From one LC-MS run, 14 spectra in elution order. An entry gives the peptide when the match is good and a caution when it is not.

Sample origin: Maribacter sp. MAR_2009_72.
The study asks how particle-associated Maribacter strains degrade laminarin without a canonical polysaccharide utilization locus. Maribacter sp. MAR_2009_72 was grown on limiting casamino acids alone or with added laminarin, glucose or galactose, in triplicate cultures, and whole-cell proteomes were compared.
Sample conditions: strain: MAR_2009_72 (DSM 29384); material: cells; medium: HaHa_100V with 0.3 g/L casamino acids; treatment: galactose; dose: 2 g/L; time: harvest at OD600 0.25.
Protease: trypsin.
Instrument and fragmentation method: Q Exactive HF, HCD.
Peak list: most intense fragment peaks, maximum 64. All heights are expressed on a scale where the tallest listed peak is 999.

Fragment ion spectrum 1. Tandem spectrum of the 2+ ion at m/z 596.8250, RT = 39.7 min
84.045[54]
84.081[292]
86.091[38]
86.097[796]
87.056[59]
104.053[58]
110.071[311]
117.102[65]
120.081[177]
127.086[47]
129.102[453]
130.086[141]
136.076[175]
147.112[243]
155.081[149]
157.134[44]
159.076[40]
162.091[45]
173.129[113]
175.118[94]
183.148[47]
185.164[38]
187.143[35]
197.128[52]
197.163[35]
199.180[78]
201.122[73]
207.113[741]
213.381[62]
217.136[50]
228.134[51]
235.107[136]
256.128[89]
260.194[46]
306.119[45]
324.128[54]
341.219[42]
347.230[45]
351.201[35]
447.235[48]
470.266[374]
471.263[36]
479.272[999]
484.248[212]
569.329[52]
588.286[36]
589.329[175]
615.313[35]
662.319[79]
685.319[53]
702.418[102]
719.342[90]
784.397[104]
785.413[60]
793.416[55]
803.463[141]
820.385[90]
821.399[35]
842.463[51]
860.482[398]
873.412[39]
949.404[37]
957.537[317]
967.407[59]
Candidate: SFPGTINQSLK as its M+1 isotope (high)
Fragment annotation:
84.05 imm. Q-NH3
84.08 imm. K-NH3
86.10 imm. L/I
87.06 imm. N
120.08 imm. F
127.09 int(PG-CO)
129.10 y1-H2O
130.09 y1-NH3
147.11 y1
155.08 int(PG)
159.08 int(GT)
173.13 int(SL-CO)
201.12 int(SL)
207.11 a2
228.13 int(IN)
235.11 b2
256.13 int(PGT)
260.19 y2
347.23 y3
470.27 y9-H2O++
479.27 y9++
589.33 y5
702.42 y6
803.46 y7
842.46 y8-H2O
860.48 y8
957.54 y9

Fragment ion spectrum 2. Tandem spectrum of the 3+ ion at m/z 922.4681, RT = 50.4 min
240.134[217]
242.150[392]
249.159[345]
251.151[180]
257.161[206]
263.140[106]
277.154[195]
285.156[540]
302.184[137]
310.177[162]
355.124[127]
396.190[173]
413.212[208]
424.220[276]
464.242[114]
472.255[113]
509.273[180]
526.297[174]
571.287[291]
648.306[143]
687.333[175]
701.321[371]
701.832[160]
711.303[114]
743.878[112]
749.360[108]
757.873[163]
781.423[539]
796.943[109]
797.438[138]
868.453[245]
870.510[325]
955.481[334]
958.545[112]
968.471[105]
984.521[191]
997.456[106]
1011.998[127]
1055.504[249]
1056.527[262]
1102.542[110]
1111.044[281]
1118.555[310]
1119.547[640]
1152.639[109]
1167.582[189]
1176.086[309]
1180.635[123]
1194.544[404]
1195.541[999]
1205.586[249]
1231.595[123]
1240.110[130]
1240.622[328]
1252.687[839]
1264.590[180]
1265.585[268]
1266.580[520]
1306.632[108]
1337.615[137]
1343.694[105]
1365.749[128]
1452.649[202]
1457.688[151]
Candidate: GNIQIQSSRPVYNTSYSSPIFNYK as its M+2 isotope (high)
Fragment annotation:
242.15 int(IQ)
257.16 a3
263.14 int(VY)
285.16 b3
310.18 y2
396.19 b4-NH3
413.21 b4
424.22 y3
472.26 int(PIFN)
509.27 b5-NH3
526.30 b5
571.29 y4
701.83 y12-H2O++
781.42 y6
868.45 y7
955.48 y8
968.47 y16++
984.52 b9
1012.00 y17++
1055.50 y18++
1111.04 y19-NH3++
1118.56 y9
1119.55 y19++
1152.64 a11
1167.58 y20-NH3++
1176.09 y20++
1180.64 b11
1205.59 y10
1231.60 y21-NH3++
1240.11 y21++
1240.62 y21++ isotope
1306.63 y11
1343.69 b12

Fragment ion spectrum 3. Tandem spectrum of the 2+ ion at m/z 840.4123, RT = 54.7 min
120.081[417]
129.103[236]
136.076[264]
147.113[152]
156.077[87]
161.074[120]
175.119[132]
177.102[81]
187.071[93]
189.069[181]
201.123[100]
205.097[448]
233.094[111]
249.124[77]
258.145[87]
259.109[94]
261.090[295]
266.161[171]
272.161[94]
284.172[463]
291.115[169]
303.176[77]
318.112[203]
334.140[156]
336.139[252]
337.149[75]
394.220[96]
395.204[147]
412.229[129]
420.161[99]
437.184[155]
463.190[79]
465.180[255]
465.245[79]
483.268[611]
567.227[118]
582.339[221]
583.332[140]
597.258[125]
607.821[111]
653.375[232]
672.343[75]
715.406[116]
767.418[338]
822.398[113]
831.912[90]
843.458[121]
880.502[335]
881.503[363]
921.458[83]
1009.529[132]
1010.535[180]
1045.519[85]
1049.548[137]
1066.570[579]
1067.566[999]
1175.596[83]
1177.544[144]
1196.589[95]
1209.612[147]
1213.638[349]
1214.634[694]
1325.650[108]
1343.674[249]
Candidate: FGMEFGELNAVAQHK as its M+2 isotope (high)
Fragment annotation:
120.08 imm. F
129.10 y1-H2O
147.11 y1
161.07 int(GM-CO)
177.10 a2
187.07 int(GE)
189.07 int(GM)
205.10 b2
233.09 int(ME-CO)
261.09 int(ME)
266.16 y2-H2O
284.17 y2
318.11 int(GME)
334.14 int(EFG)
336.14 b3
394.22 y3-H2O
395.20 y3-NH3
412.23 y3
437.18 a4
465.18 b4
483.27 y4
582.34 y5
653.38 y6
767.42 y7
880.50 y8
881.50 y8 isotope
1009.53 y9
1010.54 y9 isotope
1049.55 y10-NH3
1066.57 y10
1067.57 y10 isotope
1177.54 b11-H2O
1196.59 y11-NH3
1213.64 y11
1214.63 y11 isotope
1325.65 y12-NH3

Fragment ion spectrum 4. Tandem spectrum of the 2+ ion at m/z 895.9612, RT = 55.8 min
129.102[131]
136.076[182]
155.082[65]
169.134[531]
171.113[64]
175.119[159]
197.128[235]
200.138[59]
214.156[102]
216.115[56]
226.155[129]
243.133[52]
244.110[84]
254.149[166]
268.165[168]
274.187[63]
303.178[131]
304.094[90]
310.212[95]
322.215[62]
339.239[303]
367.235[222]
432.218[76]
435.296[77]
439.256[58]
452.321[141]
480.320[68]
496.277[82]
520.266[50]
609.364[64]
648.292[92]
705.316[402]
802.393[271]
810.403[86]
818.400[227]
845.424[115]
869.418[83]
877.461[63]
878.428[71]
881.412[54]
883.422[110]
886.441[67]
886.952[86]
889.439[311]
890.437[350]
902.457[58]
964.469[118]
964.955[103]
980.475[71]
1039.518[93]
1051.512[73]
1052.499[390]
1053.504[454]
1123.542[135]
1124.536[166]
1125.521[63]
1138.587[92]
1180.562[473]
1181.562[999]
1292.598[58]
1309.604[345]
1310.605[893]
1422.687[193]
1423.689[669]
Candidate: LGPVLEGAYAIGSEEQR as its M+2 isotope (high)
Fragment annotation:
136.08 imm. Y
171.11 b2
175.12 y1
254.15 int(GPV)
268.17 b3
303.18 y2
310.21 int(PVL)
339.24 a4
367.24 b4
432.22 y3
439.26 int(PVLE)
452.32 a5
480.32 b5
496.28 int(PVLEG)
609.36 b6
648.29 y5
705.32 y6
818.40 y7
886.44 parent-NH3++
889.44 y8
890.44 y8 isotope
1052.50 y9
1053.50 y9 isotope
1123.54 y10
1124.54 y10 isotope
1180.56 y11
1181.56 y11 isotope
1309.60 y12
1310.61 y12 isotope
1422.69 y13
1423.69 y13 isotope

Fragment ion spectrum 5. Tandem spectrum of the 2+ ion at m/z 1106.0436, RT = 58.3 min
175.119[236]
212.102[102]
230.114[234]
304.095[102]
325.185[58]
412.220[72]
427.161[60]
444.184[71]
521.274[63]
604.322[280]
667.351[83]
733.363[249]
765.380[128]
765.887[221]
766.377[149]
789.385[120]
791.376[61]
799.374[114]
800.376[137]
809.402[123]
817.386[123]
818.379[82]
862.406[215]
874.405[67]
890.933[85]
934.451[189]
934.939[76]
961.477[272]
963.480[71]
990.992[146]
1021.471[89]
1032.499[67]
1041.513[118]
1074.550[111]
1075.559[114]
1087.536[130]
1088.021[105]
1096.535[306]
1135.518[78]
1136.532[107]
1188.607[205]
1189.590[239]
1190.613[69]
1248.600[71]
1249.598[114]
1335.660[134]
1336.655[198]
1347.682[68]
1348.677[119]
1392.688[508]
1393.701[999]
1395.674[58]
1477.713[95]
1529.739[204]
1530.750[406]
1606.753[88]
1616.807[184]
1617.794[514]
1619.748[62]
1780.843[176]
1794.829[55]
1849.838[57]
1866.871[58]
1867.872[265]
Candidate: GATLSYSHGFNIVEEGMQIR as its M+2 isotope (high)
Fragment annotation:
175.12 y1
212.10 b3-H2O
230.11 b3
325.19 b4-H2O
412.22 b5-H2O
604.32 y5
733.36 y6
765.38 y13++
765.89 y13++ isotope
789.39 a8
799.37 b8-H2O
800.38 y14-NH3++
817.39 b8
862.41 y7
874.41 b9
961.48 y8
1021.47 b10
1032.50 y18-NH3++
1074.55 y9
1075.56 y9 isotope
1096.54 parent-NH3++
1135.52 b11
1188.61 y10
1248.60 b12
1249.60 b12 isotope
1335.66 y11
1336.66 y11 isotope
1347.68 b13
1348.68 b13 isotope
1392.69 y12
1393.70 y12 isotope
1529.74 y13
1530.75 y13 isotope
1616.81 y14
1849.84 y16-NH3
1866.87 y16
1867.87 y16 isotope

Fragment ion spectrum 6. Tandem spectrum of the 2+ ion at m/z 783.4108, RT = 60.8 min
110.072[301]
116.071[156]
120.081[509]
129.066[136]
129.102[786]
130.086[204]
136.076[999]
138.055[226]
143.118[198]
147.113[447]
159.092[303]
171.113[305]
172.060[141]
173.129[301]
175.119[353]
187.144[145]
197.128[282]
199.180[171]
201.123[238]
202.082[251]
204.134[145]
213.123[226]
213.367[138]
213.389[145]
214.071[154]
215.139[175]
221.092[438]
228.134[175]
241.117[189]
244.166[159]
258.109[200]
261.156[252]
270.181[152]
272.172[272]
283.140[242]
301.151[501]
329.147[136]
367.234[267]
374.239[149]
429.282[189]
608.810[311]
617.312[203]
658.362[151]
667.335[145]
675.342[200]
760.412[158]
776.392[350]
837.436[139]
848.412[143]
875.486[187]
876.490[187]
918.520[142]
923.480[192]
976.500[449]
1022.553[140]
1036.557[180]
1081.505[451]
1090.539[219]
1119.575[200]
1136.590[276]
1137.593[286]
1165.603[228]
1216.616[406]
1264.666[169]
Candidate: NSVVELYDTGIIGGK as its M+1 isotope (high)
Fragment annotation:
129.10 y1-H2O
130.09 y1-NH3
136.08 imm. Y
147.11 y1
202.08 b2
204.13 y2
228.13 int(IGG)
261.16 y3
283.14 b3-H2O
301.15 b3
374.24 y4
760.41 y8
923.48 y9
1036.56 y10
1165.60 y11
1264.67 y12

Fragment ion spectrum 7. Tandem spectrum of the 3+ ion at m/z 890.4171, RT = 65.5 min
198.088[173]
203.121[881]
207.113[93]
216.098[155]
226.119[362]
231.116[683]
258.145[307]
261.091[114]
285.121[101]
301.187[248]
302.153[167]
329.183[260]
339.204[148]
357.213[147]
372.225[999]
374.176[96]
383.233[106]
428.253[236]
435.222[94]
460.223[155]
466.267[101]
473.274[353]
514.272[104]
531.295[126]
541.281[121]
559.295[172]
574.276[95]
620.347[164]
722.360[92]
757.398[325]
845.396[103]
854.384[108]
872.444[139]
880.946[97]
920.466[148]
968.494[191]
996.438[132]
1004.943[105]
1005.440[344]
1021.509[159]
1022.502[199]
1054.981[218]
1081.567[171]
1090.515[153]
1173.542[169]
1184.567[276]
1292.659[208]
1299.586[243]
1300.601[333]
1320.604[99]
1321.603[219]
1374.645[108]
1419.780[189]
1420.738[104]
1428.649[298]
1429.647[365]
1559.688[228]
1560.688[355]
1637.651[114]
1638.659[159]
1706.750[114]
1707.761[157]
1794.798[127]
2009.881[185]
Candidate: VMASGLVGGTSFMEDYTYHFTPQK as its M+3 isotope (high)
Fragment annotation:
198.09 int(ASG-H2O)
203.12 a2
216.10 int(ASG)
226.12 int(PQ)
231.12 b2
258.15 y2-NH3
261.09 int(ME)
302.15 b3
329.18 int(ASGL)
357.21 int(SGLV)
372.23 y3
473.27 y4
531.30 a6
541.28 b6-H2O
559.30 b6
620.35 y5
757.40 y6
920.47 y7
996.44 y17-NH3++
1004.94 y17++
1005.44 y17++ isotope
1021.51 y8
1184.57 y9
1299.59 y10
1428.65 y11
1429.65 y11 isotope
1559.69 y12
1560.69 y12 isotope
1706.75 y13
1707.76 y13 isotope

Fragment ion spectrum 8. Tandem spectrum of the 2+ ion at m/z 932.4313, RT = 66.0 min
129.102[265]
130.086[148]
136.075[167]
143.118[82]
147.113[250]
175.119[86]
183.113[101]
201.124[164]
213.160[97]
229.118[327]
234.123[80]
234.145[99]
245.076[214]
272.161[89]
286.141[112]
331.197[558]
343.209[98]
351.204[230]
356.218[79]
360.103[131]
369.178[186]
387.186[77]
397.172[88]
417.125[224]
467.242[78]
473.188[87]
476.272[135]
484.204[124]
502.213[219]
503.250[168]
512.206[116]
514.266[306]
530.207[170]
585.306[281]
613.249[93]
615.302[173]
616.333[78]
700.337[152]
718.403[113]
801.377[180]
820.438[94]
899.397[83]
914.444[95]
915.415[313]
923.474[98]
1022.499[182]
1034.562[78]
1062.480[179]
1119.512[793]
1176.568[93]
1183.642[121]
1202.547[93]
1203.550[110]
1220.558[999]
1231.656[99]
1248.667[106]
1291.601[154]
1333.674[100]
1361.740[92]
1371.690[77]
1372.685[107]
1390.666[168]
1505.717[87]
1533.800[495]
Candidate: IDEN[Deamidated]GLTGFNTDAYGFK as its M+1 isotope (fairly high)
Fragment annotation:
129.10 y1-H2O
130.09 y1-NH3
136.08 imm. Y
147.11 y1
201.12 a2
229.12 b2
245.08 int(DE)
272.16 int(GLT)
286.14 int(N[Deamidated]GL)
351.20 y3
360.10 int(DEN[Deamidated])
387.19 int(N[Deamidated]GLT)
417.13 int(DEN[Deamidated]G)
473.19 b4
502.21 a5
512.21 b5-H2O
514.27 y4
530.21 b5
585.31 y5
700.34 y6
801.38 b8
915.42 y8
1062.48 b10
1119.51 y10
1202.55 y11-H2O
1203.55 y11-NH3
1220.56 y11
1390.67 y13
1505.72 y14

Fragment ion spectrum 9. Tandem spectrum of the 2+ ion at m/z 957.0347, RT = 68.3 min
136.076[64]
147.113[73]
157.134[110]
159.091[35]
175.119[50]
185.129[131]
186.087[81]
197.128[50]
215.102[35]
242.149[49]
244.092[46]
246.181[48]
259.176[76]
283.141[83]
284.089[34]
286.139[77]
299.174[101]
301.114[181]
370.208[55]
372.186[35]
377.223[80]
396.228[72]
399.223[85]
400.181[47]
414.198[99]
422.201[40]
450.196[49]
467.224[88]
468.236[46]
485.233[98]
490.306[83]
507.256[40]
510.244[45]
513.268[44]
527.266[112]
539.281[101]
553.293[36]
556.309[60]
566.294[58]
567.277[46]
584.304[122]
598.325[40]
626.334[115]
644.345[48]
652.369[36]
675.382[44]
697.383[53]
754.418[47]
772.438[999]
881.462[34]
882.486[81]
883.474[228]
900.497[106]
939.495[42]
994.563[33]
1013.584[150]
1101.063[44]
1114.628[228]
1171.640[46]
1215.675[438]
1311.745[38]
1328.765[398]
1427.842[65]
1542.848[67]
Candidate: ALGQDVLTTLQPGQLMVK as its M+1 isotope (high)
Fragment annotation:
147.11 y1
157.13 a2
185.13 b2
186.09 int(GQ)
215.10 int(DV)
242.15 b3
244.09 int(QD)
246.18 y2
283.14 int(QPG)
299.17 int(LGQ)
301.11 int(GQD)
370.21 b4
377.22 y3
400.18 int(GQDV)
414.20 int(LGQD)
467.22 b5-H2O
485.23 b5
490.31 y4
527.27 int(PGQLM)
556.31 a6
566.29 b6-H2O
567.28 b6-NH3
584.30 b6
626.33 int(PGQLMV)
675.38 y6
697.38 b7
772.44 y7
881.46 b9-H2O
883.47 y8-NH3
900.50 y8
994.56 b10-H2O
1013.58 y9
1114.63 y10
1215.68 y11
1311.75 y12-NH3
1328.77 y12
1427.84 y13
1542.85 y14

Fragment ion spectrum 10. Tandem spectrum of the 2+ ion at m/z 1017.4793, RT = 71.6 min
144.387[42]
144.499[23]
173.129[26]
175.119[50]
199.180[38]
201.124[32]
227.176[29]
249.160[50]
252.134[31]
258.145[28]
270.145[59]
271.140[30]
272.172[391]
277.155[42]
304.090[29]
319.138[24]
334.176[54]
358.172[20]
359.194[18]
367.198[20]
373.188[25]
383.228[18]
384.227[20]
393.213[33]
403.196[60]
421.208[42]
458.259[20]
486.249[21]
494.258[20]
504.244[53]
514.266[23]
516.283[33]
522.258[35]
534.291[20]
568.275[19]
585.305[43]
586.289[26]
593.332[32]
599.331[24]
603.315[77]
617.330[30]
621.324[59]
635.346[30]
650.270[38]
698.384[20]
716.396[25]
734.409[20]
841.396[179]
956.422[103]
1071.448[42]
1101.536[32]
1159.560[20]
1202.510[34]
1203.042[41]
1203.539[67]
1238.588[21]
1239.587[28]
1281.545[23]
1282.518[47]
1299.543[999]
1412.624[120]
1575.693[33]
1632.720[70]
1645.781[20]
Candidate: VTSLGYIPMDDGSGNFFGR as its M+1 isotope (high)
Fragment annotation:
173.13 a2
175.12 y1
201.12 b2
249.16 int(YI-CO)
258.15 int(SLG)
270.15 b3-H2O
277.16 int(YI)
319.14 int(GNF)
334.18 int(LGY)
359.19 int(TSLG)
383.23 b4-H2O
421.21 int(SLGY)
458.26 b5
593.33 a6
603.32 b6-H2O
621.32 b6
650.27 y12++
716.40 b7-H2O
734.41 b7
841.40 y8
956.42 y9
1071.45 y10
1282.52 y12-NH3
1299.54 y12
1412.62 y13
1575.69 y14
1632.72 y15

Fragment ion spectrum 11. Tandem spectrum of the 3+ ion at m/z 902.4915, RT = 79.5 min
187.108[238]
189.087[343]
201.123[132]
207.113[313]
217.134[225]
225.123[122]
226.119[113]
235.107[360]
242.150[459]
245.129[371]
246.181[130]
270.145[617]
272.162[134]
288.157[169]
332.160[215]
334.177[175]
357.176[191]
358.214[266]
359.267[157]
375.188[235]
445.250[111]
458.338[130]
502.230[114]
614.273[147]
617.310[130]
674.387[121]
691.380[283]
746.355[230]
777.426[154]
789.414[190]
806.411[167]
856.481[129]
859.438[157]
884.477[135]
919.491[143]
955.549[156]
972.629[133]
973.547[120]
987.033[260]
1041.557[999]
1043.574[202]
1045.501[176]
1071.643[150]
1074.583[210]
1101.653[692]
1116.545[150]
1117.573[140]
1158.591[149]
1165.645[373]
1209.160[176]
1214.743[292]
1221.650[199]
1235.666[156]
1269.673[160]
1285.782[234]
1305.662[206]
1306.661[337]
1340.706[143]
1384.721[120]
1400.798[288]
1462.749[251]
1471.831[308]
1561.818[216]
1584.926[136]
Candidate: STVSPFIMQELADALEGTDKIVLVK as its M+1 isotope (high)
Fragment annotation:
189.09 b2
246.18 y2
270.15 b3-H2O
288.16 b3
332.16 int(SPF)
357.18 b4-H2O
358.21 int(PFI)
359.27 y3
375.19 b4
458.34 y4
502.23 int(IMQE)
617.31 int(PFIMQ)
746.36 int(PFIMQE)
987.03 y18++
1043.57 y19++
1101.65 y10
1165.65 y21++
1209.16 y22++
1214.74 y11
1221.65 b23-NH3++
1285.78 y12
1400.80 y13
1471.83 y14
1584.93 y15

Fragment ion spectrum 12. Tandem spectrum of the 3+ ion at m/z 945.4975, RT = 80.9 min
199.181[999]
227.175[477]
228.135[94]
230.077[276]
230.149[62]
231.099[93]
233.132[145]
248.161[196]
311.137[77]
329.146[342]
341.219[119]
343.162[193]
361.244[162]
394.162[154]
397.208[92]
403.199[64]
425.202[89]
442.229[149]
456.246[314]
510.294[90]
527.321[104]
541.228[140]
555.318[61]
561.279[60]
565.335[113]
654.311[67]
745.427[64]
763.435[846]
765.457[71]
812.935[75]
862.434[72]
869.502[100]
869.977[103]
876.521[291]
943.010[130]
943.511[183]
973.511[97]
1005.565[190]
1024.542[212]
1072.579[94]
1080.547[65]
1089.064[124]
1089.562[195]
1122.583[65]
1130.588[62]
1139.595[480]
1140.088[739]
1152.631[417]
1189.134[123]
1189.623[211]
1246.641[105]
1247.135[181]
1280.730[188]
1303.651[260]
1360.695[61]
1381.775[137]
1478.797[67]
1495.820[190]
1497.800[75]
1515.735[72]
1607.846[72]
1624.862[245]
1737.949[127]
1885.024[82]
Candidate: LLNDVTEYFIENTKFELPTGFLTK as its M+2 isotope (high)
Fragment annotation:
199.18 a2
227.18 b2
228.14 int(LN)
230.08 int(ND)
230.15 y2-H2O
231.10 int(TE)
248.16 y2
311.14 int(YF)
329.15 int(NDV)
341.22 b3
343.16 int(LND)
361.24 y3
394.16 int(TEY)
403.20 int(PTGF)
442.23 int(LNDV)
456.25 b4
527.32 a5
541.23 int(TEYF)
555.32 b5
565.34 y5
745.43 y7-H2O
763.44 y7
812.94 y14++
876.52 y8
943.01 y16++
943.51 y16++ isotope
1005.57 y9
1024.54 y17++
1080.55 y18-NH3++
1089.06 y18++
1089.56 y18++ isotope
1130.59 y19-H2O++
1139.60 y19++
1140.09 y19++ isotope
1152.63 y10
1189.13 y20++
1246.64 y21++
1247.14 y21++ isotope
1280.73 y11
1303.65 y22++
1381.78 y12
1478.80 y13-NH3
1495.82 y13
1607.85 y14-NH3
1624.86 y14
1737.95 y15
1885.02 y16

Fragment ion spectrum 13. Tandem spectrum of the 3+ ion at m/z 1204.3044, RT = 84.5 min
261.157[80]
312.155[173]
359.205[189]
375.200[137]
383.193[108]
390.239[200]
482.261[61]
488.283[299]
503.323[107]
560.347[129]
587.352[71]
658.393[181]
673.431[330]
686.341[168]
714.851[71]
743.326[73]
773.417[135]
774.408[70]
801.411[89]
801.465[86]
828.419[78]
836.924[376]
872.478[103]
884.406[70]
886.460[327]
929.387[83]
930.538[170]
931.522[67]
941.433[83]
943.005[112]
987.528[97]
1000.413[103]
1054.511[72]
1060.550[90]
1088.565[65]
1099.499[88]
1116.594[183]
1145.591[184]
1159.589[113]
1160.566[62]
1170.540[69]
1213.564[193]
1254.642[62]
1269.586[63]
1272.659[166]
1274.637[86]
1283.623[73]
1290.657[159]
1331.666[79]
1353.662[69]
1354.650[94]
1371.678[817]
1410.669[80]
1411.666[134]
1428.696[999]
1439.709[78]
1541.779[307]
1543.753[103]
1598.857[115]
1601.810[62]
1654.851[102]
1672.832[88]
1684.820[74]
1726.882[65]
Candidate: LLYIGIQEGESSPVDAVLAIIGPEGTDVDAVLNNK as its M+1 isotope (high)
Fragment annotation:
261.16 y2
312.16 int(PVD)
375.20 y3
383.19 int(PVDA)
390.24 b3
482.26 int(PVDAV)
488.28 y4
503.32 b4
560.35 b5
587.35 y5
658.39 y6
673.43 b6
686.34 y13++
714.85 y14++
773.42 y7
872.48 y8
930.54 b8
987.53 y9
1088.57 y10
1116.59 b10
1145.59 y11
1272.66 b12-H2O
1274.64 y12
1290.66 b12
1331.67 y27-H2O++
1353.66 y13-H2O
1354.65 y13-NH3
1371.68 y13
1410.67 y14-H2O
1411.67 y14-NH3
1428.70 y14
1541.78 y15
1601.81 b15
1654.85 y16
1672.83 b16

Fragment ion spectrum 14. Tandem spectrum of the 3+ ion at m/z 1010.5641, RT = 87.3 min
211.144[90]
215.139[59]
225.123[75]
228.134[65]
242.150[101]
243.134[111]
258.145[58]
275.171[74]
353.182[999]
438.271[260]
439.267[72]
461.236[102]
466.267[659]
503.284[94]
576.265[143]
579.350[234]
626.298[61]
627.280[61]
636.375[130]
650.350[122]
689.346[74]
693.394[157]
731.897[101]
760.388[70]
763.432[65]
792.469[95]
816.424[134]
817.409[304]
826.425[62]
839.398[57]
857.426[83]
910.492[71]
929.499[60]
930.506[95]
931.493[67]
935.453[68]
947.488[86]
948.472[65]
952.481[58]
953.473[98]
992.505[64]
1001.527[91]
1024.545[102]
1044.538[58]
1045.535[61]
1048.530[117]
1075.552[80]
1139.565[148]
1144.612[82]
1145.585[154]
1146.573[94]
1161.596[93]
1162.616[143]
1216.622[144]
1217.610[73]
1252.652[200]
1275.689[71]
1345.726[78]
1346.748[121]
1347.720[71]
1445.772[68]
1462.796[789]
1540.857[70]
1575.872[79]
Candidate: QLQILGGVINNSNTLPILDNFLFDLQK as its M+2 isotope (medium) / Q[Deamidated]LQILGGVINNSNTLPILDNFLFDLQK as its M+1 isotope (very low)
The 1 Da shift has two readings: isotope or deamidation.
Fragment annotation (best match):
211.14 int(LP)
215.14 int(TL)
225.12 b2-NH3
228.13 int(IN)
242.15 b2
258.15 y2-NH3
275.17 y2
353.18 b3-NH3
466.27 b4-NH3
503.28 y4
579.35 b5-NH3
636.38 b6-NH3
650.35 y5
693.39 b7-NH3
731.90 y12++
763.43 y6
792.47 b8-NH3
910.49 y7
929.50 y25+++
930.51 y16-H2O++
1024.55 y8
1044.54 y18-H2O++
1139.57 y9
1216.62 y22++
1252.65 y10
1347.72 y11-H2O
1445.77 y12-NH3
1462.80 y12
1575.87 y13